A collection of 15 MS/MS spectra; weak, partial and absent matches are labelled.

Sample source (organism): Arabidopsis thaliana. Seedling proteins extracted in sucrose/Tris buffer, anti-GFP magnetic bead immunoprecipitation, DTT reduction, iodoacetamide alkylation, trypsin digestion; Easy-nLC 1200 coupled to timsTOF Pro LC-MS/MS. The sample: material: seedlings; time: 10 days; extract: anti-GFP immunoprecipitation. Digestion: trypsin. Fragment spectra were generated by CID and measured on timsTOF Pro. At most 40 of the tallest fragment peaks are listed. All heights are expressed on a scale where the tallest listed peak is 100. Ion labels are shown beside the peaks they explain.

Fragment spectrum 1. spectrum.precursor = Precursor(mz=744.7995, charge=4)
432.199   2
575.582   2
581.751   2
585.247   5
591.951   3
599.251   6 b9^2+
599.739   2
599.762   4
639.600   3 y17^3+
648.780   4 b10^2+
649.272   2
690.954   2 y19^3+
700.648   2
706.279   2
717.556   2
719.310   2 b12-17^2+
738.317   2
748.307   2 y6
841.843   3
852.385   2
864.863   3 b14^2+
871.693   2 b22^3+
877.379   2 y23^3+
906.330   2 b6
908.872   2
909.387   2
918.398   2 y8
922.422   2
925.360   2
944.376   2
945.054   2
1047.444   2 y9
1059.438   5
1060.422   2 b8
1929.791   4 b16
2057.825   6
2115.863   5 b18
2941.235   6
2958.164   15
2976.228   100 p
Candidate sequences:
#1 C(+57.02)WNC(+57.02)REPGHVASNC(+57.02)SNEGIC(+57.02)HSC(+57.02)GK: 0.90
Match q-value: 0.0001; Residues the ladder does not order: C1-W2, N3-E6, P7-G8, A11-C14, S15-N16, C20-S22, C23-K25

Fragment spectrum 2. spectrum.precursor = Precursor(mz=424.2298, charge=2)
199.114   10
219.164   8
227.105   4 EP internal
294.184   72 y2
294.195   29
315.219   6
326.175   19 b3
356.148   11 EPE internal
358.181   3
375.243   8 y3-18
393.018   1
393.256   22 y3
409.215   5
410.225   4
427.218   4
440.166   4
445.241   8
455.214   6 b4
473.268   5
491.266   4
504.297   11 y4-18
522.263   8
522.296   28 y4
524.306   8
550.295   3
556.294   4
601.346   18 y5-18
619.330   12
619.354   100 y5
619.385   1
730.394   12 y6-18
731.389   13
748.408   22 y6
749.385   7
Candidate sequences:
#1 VEPEVFK: 0.95
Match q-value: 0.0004; Residues the ladder does not order: F6-K7

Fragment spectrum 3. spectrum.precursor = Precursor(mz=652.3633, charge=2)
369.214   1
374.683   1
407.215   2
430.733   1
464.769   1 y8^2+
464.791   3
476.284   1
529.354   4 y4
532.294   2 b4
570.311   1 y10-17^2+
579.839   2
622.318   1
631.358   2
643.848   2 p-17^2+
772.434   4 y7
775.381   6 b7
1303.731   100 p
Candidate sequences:
#1 FIDRGADLQIR: 0.90
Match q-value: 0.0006; Protein's organism: Arabidopsis thaliana; Residues the ladder does not order: F1-D3, G5-D7, L8-R11

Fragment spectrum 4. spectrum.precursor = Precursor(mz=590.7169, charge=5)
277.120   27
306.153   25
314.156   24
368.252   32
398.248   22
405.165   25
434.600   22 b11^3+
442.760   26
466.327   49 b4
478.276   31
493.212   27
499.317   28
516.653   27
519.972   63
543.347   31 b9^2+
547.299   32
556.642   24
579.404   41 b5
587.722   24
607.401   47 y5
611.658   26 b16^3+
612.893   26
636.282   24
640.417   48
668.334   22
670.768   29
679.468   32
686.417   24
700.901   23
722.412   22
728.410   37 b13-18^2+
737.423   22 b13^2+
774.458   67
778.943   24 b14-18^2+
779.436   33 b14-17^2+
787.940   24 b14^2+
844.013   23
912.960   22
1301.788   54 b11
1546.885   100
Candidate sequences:
#1 RPLVLQLHKTDDGTEEYAEFLHLPK: 0.90
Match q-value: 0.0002; Residues the ladder does not order: R1-V4, Q6-K9, T10-D11, D12-G13, Y17-F20, L21-K25

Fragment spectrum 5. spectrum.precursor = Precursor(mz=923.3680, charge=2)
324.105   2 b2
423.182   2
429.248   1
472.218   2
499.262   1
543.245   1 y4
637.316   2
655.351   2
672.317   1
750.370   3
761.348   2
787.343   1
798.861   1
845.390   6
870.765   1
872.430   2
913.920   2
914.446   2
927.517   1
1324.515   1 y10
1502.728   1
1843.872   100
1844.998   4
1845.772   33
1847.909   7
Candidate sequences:
#1 YC(+57.02)VVYC(+57.02)DVDEAHC(+57.02)R: 0.60
#2 something else: 0.40

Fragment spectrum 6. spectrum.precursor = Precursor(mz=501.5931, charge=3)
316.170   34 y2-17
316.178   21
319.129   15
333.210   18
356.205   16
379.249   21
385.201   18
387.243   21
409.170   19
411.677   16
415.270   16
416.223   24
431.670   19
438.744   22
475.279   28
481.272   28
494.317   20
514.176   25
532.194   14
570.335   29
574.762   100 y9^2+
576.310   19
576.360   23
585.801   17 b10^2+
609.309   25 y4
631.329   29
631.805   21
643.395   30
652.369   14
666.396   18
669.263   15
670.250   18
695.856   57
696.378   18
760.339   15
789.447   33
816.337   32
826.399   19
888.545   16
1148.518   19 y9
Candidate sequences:
#1 IKLHEGDTEFWK: 0.90
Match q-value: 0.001; Residues the ladder does not order: I1-L3, H4-T8, E9-F10, W11-K12

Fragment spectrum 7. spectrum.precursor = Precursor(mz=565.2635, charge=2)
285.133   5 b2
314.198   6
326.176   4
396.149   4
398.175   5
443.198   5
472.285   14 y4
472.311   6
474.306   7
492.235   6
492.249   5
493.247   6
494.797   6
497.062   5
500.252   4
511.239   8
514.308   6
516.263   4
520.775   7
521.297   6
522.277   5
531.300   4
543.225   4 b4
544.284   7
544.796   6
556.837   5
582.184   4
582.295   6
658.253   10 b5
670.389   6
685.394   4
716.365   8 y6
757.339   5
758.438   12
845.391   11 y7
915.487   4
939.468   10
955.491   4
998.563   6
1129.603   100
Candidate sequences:
#1 FHEEDPEVK: 0.90
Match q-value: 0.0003; Residues the ladder does not order: F1-H2, P6-K9

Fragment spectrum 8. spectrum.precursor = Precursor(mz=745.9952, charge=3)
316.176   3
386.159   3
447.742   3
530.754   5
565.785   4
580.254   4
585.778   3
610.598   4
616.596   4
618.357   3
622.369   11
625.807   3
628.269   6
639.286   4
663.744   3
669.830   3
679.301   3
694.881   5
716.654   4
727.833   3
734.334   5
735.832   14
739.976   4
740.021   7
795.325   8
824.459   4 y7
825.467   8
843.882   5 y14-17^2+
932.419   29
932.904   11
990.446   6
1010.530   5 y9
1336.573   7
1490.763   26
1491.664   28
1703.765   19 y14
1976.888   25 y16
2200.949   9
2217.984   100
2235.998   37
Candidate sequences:
#1 QMIC(+57.02)C(+57.02)C(+57.02)NKMDATTPKYSK: 0.60
#2 something else: 0.40

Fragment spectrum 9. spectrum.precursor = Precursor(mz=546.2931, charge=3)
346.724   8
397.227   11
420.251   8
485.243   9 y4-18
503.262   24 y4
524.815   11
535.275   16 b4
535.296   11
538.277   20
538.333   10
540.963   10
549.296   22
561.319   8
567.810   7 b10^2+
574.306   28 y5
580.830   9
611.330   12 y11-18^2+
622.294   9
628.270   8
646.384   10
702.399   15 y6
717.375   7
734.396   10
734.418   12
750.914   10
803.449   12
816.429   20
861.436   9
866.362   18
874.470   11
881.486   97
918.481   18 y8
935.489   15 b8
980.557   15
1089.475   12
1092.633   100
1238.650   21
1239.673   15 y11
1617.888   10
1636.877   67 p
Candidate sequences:
#1 HFLHLATDKAEQAR: 0.90
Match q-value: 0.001; Residues the ladder does not order: H1-L3, L5-A6, T7-D8, E11-R14

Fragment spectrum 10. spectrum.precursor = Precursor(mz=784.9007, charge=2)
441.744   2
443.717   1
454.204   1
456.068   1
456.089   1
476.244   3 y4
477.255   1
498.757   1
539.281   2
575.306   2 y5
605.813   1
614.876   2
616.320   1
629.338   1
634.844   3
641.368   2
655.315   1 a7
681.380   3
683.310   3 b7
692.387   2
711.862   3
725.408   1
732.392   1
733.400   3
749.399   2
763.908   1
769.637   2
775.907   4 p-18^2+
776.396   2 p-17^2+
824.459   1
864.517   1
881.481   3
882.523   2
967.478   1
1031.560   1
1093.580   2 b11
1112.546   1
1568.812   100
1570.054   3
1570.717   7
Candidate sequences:
#1 AHSDKSGTPLVAEEK: 0.60
#2 something else: 0.40

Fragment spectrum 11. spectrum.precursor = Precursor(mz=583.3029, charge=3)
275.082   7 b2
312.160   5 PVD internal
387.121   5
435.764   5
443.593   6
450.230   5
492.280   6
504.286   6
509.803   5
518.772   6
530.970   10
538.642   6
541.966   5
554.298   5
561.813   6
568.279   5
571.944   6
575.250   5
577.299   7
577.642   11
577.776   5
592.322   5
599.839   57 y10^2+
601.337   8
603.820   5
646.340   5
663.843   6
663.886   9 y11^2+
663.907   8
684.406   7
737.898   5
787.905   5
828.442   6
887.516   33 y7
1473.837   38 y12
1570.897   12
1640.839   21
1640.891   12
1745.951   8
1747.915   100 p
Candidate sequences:
#1 C(+57.02)NFKPVDSVQIERR: 0.90
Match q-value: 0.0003; Protein's organism: Arabidopsis thaliana; Residues the ladder does not order: C1-N2, P5-D7, S8-R14

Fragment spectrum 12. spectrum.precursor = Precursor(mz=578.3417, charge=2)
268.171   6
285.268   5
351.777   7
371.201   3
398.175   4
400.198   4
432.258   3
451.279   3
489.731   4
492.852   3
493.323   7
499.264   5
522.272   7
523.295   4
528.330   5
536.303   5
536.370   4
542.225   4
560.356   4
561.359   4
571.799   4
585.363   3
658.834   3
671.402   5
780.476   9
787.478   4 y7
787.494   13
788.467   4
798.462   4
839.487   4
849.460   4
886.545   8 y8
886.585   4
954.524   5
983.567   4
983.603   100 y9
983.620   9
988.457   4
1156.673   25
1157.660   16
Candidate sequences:
#1 TAPVVQKVEGK: 0.90
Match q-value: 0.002; Residues the ladder does not order: T1-A2, V5-K11

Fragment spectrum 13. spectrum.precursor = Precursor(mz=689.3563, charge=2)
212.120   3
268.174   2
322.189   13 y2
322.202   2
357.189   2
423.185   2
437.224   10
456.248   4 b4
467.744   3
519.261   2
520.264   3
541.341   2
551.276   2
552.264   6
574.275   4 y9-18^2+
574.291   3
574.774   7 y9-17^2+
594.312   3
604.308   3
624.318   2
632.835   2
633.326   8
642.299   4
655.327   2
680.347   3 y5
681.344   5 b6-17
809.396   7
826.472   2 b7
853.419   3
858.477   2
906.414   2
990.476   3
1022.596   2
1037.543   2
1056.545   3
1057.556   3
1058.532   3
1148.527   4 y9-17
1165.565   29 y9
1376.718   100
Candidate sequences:
#1 LVENLEKDDFR: 0.99
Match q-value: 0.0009; Protein's organism: Arabidopsis thaliana; Residues the ladder does not order: L1-V2, E3-N4, L5-E6, F10-R11

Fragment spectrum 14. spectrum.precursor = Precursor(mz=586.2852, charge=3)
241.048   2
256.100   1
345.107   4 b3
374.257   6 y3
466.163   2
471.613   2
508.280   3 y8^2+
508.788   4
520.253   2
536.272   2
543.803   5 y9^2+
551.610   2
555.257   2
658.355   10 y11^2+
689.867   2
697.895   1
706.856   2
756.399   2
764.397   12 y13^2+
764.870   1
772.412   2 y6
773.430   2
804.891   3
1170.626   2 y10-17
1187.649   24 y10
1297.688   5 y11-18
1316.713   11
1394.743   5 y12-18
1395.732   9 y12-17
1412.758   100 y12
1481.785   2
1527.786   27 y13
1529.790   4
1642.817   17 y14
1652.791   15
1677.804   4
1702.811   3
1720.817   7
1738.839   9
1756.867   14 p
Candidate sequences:
#1 NDDPQTASRPWDKAR: 0.99
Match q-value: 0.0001; Residues the ladder does not order: S8-R9, P10-D12, K13-R15

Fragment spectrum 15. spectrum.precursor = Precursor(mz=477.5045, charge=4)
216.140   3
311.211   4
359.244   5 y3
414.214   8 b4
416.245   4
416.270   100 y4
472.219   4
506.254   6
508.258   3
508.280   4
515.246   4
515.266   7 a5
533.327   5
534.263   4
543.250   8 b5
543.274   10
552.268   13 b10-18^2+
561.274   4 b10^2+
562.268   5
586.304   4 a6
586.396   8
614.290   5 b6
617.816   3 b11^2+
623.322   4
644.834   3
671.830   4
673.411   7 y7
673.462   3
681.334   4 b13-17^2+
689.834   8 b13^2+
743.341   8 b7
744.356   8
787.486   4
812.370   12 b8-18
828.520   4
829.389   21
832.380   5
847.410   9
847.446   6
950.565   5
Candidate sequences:
#1 RAEGEAESKYLSGLGIAR: 0.90
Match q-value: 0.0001; Residues the ladder does not order: R1-G4, S8-Y10, S12-G13, I16-R18